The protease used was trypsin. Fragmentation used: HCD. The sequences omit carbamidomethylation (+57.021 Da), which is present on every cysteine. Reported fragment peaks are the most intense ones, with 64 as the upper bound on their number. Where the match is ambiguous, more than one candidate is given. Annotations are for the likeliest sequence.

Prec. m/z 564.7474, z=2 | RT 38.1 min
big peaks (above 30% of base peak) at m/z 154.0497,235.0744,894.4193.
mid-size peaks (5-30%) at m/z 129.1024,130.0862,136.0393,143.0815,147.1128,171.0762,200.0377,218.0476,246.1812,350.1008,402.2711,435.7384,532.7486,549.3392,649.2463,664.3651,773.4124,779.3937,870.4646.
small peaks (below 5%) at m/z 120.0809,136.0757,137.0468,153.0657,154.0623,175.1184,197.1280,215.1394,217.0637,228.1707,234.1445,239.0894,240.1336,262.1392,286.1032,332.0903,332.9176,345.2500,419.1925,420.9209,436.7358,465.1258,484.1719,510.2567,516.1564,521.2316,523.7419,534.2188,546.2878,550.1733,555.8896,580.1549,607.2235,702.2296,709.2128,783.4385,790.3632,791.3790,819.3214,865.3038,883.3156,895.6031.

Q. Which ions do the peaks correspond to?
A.
* 147.1128 = y1
* 246.1812 = y2
* 345.2500 = y3
* 402.2711 = y4
* 549.3392 = y5
* 664.3651 = y6
* 779.3937 = y7
* 894.4193 = y8
* 521.2316 = y9^2
* 235.0744 = b2
* 350.1008 = b3
* 465.1258 = b4
* 580.1549 = b5
* 883.3156 = b8
* 129.1024 = y1-18
* 130.0862 = y1-17
* 228.1707 = y2-18
* 171.0762 = b2-64
* 217.0637 = b2-18
* 286.1032 = b3-64
* 332.0903 = b3-18
* 516.1564 = b5-64
* 709.2128 = b6-18
* 865.3038 = b8-18
* 532.7486 = parent-64^2
* 419.1925 = int. DFGV
* 120.0809 = Imm-F

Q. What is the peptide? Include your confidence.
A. SM[+15.9949]DDDFGVVK (very strong, 99%)

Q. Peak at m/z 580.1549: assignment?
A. m/z: 580.1549 | Ion: b5 | Description: the first 5 residues (SMDDD), charge 1+

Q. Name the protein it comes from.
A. Segment polarity protein dishevelled homolog DVL-3 (DVL3, Q92997), residues 48 to 57.